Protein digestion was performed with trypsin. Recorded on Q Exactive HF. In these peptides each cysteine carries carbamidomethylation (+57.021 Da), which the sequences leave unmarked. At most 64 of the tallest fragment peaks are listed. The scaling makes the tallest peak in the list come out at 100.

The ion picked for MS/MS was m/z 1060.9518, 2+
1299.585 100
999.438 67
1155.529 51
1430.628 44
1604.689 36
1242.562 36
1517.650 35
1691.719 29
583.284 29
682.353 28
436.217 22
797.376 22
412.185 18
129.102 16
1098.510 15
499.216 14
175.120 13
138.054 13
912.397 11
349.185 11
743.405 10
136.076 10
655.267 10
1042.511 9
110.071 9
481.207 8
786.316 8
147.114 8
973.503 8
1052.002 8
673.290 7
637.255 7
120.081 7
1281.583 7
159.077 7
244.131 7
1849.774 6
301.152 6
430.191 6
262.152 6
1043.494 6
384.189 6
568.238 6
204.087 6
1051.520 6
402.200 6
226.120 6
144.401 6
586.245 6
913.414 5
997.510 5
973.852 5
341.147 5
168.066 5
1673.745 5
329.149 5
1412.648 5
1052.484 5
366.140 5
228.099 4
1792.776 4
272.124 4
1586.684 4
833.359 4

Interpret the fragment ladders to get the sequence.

The precursor appears at m/z 1060.9518 with charge 2+; its neutral mass is 2119.889 Da.

y ladder as read from the C-terminus, with water plus a proton (19.018) as the base:
y1 175.120: +156.102 = R
y2 262.152: +87.032 = S
y3 349.185: +87.033 = S
y4 436.217: +87.032 = S
y5 583.284: +147.067 = F
y6 682.353: +99.069 = V
y7 797.376: +115.023 = D
y8 912.397: +115.021 = D
y9 999.438: +87.041 = S
y10 1098.510: +99.072 = V
y11 1155.529: +57.019 = G
y12 1242.562: +87.033 = S
y13 1299.585: +57.023 = G
y14 1430.628: +131.043 = M
y15 1517.650: +87.022 = S
y16 1604.689: +87.039 = S
y17 1691.719: +87.030 = S
y18 1792.776: +101.057 = T
Spacing between the final y ion and MH+: 328.12 = a gap, left open

b series, reading in from the N-terminus, initial value a proton (1.007):
b ion 272.124: +271.117 = a gap, perhaps D + R
b ion 329.149: +57.025 = G
b ion 430.191: +101.042 = T

What the steps support is {271.117}GTSSSMGSGVSDDVFSSSR; they leave the rest open.

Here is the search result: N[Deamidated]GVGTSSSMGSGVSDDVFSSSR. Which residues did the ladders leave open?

271.117 Da is N[Deamidated]GV, whose residues add up to 271.117.
Calculated mass 2119.896 Da; observed 2119.889 Da.

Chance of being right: 0.95
Peaks accounted for: 175.120: y1 +R | 262.152: y2 +S | 349.185: y3 +S | 436.217: y4 +S | 583.284: y5 +F | 682.353: y6 +V | 797.376: y7 +D | 912.397: y8 +D | 999.438: y9 +S | 1098.510: y10 +V | 1155.529: y11 +G | 1242.562: y12 +S | 1299.585: y13 +G | 1430.628: y14 +M | 1517.650: y15 +S | 1604.689: y16 +S | 1691.719: y17 +S | 1792.776: y18 +T | 1849.774: y19 +G | 272.124: b3 +N[Deamidated]GV | 329.149: b4 +G | 430.191: b5 +T | 1281.583: y13-H2O | 1586.684: y16-H2O | 412.185: b5-H2O | 499.216: b6-H2O | 586.245: b7-H2O | 673.290: b8-H2O | 244.131: a3 | 301.152: a4 | 402.200: a5 | 159.077: GT internal | 120.081: immonium F